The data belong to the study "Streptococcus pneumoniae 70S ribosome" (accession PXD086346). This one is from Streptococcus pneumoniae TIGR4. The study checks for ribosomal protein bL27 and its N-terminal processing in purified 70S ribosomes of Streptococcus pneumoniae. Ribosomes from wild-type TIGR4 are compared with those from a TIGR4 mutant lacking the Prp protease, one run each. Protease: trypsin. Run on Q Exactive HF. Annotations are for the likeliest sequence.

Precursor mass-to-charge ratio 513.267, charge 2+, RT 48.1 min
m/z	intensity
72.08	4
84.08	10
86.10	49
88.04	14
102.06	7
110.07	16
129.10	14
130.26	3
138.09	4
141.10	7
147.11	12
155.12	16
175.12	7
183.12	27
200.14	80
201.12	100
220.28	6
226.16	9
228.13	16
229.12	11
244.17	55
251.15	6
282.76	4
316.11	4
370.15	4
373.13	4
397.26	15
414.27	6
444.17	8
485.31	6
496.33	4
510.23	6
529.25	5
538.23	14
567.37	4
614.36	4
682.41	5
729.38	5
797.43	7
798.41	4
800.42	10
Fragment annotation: 147.11 y1 +K; 397.26 y3 +HI; 496.33 y4 +V; 567.37 y5 +A; 797.43 y7 +DD; 229.12 b2 +DL; 129.10 y1-18; 88.04 a1; 201.12 a2; 72.08 imm(V); 84.08 imm(K-17); 86.10 imm(L/I); 110.07 imm(H)
Best candidate: DLDDAVHIK (firm, 99%)
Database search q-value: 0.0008